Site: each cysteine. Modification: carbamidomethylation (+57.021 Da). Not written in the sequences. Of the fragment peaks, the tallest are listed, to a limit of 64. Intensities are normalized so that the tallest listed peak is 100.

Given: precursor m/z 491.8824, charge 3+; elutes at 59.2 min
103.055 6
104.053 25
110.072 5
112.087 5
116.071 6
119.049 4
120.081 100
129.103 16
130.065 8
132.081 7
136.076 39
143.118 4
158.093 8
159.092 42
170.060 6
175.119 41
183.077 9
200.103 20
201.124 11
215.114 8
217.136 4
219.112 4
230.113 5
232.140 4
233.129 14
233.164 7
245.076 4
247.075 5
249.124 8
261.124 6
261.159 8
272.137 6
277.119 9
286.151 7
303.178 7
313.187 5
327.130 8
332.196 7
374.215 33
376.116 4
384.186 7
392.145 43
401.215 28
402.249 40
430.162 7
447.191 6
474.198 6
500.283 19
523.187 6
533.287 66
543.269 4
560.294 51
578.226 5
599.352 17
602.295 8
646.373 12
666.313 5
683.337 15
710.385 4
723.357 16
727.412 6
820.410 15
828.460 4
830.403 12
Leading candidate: FEDMMPYWAQR
Assignment confidence: 0.99
Molecular formula: C67H92N16O18S2 | Bonds covered: 9 of 10 | Peptide ends: one end was not made by the enzyme | Stretches of unproven order: F1-E2
Peak annotations:
103.055 6 n/a
104.053 25 immonium M
110.072 5 n/a
112.087 5 immonium R-NH3
116.071 6 n/a
119.049 4 n/a
120.081 100 immonium F
129.103 16 n/a
130.065 8 n/a
132.081 7 n/a
136.076 39 immonium Y
143.118 4 n/a
158.093 8 y1-NH3
159.092 42 immonium W
170.060 6 n/a
175.119 41 y1
183.077 9 n/a
200.103 20 internal AQ
201.124 11 n/a
215.114 8 n/a
217.136 4 n/a
219.112 4 n/a
230.113 5 n/a
232.140 4 n/a
233.129 14 internal PY-CO
233.164 7 n/a
245.076 4 internal ED
247.075 5 internal DM
249.124 8 a2
261.124 6 internal PY
261.159 8 n/a
272.137 6 y4-NH3(2+)
277.119 9 b2
286.151 7 y2-NH3
303.178 7 y2
313.187 5 n/a
327.130 8 n/a
332.196 7 n/a
374.215 33 y3
376.116 4 internal EDM
384.186 7 n/a
392.145 43 b3
401.215 28 n/a
402.249 40 n/a
430.162 7 n/a
447.191 6 n/a
474.198 6 n/a
500.283 19 n/a
523.187 6 b4
533.287 66 n/a
543.269 4 y4-NH3
560.294 51 y4
578.226 5 n/a
599.352 17 n/a
602.295 8 n/a
646.373 12 n/a
666.313 5 n/a
683.337 15 n/a
710.385 4 n/a
723.357 16 y5
727.412 6 n/a
820.410 15 y6
828.460 4 n/a
830.403 12 n/a

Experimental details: Cleaved with trypsin. The spectra were recorded with HCD fragmentation.